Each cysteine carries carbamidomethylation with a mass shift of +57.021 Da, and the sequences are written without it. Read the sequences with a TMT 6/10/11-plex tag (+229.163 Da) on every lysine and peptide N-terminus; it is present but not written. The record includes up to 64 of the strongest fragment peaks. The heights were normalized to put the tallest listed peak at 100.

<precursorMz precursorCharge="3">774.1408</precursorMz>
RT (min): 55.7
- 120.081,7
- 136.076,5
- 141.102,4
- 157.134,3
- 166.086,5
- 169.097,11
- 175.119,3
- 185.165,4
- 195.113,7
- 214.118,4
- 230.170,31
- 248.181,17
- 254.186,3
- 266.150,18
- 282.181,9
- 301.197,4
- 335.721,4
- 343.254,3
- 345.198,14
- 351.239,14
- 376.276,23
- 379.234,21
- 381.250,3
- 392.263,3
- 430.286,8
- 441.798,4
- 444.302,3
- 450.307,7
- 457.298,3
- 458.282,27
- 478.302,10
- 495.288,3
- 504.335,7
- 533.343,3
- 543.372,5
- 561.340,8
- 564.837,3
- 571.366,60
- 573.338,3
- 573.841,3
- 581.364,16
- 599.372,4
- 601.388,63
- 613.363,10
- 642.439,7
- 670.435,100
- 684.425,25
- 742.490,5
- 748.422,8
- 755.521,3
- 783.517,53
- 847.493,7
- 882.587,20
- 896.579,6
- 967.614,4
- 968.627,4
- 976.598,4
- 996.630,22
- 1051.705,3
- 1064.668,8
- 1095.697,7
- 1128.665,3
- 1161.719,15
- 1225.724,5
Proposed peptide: DIIVIVNVPPAIVM[+15.9949]PQK (secure, 99%)
Mass error: +0.0 ppm; Matched intensity: 84%; Cleavages seen: 14 of 16; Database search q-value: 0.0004; Protein match: Neural cell adhesion molecule 2 (Ncam2, Q6RKB3); Species: Rattus norvegicus; Residues the ladder does not order: P10-I12
Peak assignments: 376.276 y1, 504.335 y2, 601.388 y3, 301.197 y3++, 748.422 y4, 847.493 y5, 1128.665 y8, 564.837 y8++, 1225.724 y9, 613.363 y9++, 345.198 b1, 458.282 b2, 571.366 b3, 670.435 b4, 783.517 b5, 882.587 b6, 996.630 b7, 1095.697 b8, 684.425 y4-CH4SO, 896.579 y6-CH4SO, 967.614 y7-CH4SO, 1064.668 y8-CH4SO, 1161.719 y9-CH4SO, 581.364 y9-CH4SO++, 430.286 a2, 543.372 a3, 642.439 a4, 755.521 a5, 141.102 internal-PA-CO, 169.097 internal-PA, 195.113 internal-PP, 214.118 internal-VN, 266.150 internal-PPA, 282.181 internal-PAI, 379.234 internal-PPAI, 381.250 internal-PAIV, 478.302 internal-PPAIV, 230.170 tag ion

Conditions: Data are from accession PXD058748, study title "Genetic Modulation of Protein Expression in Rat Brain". Taxon: Rattus norvegicus. Conditions of this sample: material: whole brain. The digest was prepared with trypsin. Instrument = Orbitrap Fusion; fragmentation = HCD.